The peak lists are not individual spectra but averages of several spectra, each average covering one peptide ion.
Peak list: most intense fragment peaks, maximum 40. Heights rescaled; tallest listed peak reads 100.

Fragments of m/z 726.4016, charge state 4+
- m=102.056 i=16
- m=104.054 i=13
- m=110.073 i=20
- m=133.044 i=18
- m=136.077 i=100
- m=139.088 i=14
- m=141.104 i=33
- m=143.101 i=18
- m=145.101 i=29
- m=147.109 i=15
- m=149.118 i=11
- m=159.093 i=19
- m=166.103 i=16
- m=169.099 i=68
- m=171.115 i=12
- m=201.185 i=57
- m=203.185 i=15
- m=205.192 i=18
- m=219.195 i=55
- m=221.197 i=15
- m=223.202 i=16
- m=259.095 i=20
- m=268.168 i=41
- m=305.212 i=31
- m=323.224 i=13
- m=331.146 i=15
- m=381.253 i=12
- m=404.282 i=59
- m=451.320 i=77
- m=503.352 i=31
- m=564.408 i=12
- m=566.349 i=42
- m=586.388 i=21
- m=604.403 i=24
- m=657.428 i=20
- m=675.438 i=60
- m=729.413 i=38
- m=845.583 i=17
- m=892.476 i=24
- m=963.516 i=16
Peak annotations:
* 451.320 = y1
* 566.349 = y2
* 729.413 = y3
* 892.476 = y4
* 963.516 = y5
* 404.282 = b1
* 503.352 = b2
* 604.403 = b3
* 675.438 = b4
* 586.388 = b3-18
* 657.428 = b4-18
* 141.104 = AP-28 internal
* 169.099 = AP internal
* 171.115 = GI internal
* 268.168 = PAV internal
* 331.146 = C(cam)GI internal
* 381.253 = GIIP internal
* 133.044 = C(cam) immonium
* 136.077 = Y immonium
* 305.212 = intact tag
Possible peptides:
* (itraq8)-VVTAPTN(deam)GAC(cam)GIIPAVLAYYDK(itraq8) (highly likely, 90%)
Mods: an iTRAQ 8-plex tag on the N-terminus, deamidation on N7, carbamidomethylation on C10 and an iTRAQ 8-plex tag on K22; Monoisotopic mass: 2901.5771 Da; Explained intensity: 64%; Backbone bonds with an ion: 9 of 21

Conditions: The sample originates from Escherichia coli. For these spectra the fragmentation method was HCD.